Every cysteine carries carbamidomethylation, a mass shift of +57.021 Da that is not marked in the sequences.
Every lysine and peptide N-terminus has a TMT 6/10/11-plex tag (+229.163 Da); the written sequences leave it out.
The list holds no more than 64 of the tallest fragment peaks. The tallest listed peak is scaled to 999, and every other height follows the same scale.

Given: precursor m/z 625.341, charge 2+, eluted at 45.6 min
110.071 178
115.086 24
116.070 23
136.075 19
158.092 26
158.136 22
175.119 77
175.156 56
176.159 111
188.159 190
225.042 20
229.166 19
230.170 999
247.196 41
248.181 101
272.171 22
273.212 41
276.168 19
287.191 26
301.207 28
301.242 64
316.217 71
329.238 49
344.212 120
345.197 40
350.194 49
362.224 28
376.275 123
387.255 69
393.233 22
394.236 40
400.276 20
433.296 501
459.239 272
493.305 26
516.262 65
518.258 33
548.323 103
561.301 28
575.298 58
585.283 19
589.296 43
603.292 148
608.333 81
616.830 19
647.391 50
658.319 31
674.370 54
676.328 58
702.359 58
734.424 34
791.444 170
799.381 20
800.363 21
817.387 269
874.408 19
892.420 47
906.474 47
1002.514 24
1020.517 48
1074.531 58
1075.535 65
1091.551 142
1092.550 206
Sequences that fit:
1) NDGSVDGK (70%)
2) other (30%)
Assignments:
376.275: y1
433.296: y2
548.323: y3
647.391: y4
734.424: y5
791.444: y6
906.474: y7
344.212: b1
459.239: b2
516.262: b3
603.292: b4
702.359: b5
817.387: b6
874.408: b7
585.283: b4-18
799.381: b6-18
800.363: b6-17
316.217: a1
575.298: a4
674.370: a5
616.830: precursor-17^2
230.170: intact tag

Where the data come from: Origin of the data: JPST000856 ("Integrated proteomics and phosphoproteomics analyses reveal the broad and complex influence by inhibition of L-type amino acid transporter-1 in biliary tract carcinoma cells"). The sample was sourced from Homo sapiens. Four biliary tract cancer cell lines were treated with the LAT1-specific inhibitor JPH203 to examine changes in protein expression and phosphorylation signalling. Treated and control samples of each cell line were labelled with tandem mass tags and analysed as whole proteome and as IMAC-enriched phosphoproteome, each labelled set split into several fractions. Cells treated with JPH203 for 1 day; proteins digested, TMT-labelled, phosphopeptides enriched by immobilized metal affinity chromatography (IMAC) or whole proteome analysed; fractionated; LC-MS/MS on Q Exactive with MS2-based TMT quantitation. Protease: trypsin. MS instrument: Q Exactive.